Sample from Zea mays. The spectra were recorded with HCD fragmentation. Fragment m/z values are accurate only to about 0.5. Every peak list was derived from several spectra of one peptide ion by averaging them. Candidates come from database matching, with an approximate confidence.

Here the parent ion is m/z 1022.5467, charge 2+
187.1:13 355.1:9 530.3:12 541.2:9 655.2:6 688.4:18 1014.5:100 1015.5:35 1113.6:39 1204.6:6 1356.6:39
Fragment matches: y_9 = 1014.5; y_10 = 1113.6; y_12 = 1356.6; y_9 M+1 = 1015.5; b_6 = 688.4
Candidate peptides: {"NAEFLLNEVGLPPQYIAR": "60%"}